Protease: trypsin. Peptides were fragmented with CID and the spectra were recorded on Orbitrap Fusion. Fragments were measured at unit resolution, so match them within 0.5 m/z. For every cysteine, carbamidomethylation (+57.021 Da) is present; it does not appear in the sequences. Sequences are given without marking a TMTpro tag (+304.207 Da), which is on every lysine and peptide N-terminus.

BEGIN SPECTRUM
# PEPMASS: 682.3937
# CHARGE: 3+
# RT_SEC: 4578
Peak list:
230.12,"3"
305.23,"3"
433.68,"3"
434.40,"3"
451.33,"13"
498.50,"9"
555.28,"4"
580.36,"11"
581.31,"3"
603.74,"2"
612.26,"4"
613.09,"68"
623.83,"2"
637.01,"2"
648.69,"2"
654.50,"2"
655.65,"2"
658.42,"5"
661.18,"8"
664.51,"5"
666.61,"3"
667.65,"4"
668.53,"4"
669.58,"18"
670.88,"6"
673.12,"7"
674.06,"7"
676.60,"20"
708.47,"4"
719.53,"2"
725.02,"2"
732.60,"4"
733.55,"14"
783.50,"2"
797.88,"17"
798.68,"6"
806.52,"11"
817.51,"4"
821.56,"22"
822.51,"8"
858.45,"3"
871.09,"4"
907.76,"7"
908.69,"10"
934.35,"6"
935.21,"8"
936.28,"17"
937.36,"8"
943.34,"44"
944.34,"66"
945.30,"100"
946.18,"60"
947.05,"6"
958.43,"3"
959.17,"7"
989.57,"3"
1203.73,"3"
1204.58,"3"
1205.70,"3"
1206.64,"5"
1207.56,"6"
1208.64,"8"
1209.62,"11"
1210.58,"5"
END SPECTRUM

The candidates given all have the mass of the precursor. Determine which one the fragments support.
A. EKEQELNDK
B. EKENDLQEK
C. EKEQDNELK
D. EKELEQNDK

Answer: B
In terms of matched b and y ions, the counts are 6 for A, 14 for B, 7 for C and 8 for D.

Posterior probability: 99%
Peak labels:
613.09  b5^2
821.56  y4
676.60  prec-H2O^3
669.58  b6^2
936.28  y5
733.55  b7^2
451.33  y1
806.52  y8^2
580.36  y2
498.50  b3^2
822.51  y4 iso1
661.18  b6-NH3^2
937.36  y5 iso1
1206.64  b5-H2O
708.47  y3
581.31  y2 iso1